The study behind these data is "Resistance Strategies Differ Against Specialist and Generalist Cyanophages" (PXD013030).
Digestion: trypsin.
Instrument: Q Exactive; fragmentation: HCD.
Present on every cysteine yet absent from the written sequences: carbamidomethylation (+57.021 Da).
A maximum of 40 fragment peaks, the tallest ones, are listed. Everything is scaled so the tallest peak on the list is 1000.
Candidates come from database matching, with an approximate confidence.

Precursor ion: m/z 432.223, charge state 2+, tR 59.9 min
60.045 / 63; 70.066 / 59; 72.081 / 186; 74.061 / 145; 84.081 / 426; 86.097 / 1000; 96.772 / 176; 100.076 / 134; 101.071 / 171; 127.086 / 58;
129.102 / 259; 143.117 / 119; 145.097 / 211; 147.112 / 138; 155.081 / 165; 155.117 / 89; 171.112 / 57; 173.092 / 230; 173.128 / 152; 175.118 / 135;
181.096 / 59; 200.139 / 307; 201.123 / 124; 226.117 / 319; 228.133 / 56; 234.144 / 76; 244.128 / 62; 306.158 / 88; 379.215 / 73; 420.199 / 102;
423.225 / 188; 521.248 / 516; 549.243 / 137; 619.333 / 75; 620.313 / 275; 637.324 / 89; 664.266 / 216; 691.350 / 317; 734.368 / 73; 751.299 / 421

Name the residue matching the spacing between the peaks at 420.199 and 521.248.
The gap amounts to 101.049; the matching residue is threonine (T) at residue mass 101.048.

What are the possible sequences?
ATAVTMNR
ID confidence: 98%

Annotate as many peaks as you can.
72.081 immonium V; 74.061 immonium T; 145.097 a2; 155.081 b2-H2O; 173.092 b2; 175.118 y1; 226.117 b3-H2O; 244.128 b3; 420.199 y3; 423.225 p-H2O(2+); 521.248 y4; 620.313 y5; 691.350 y6

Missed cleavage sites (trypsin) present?
Missed sites: 0.

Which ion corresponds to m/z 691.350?
m/z 691.350 = y6; the last 6 residues (AVTMNR), charge 1+.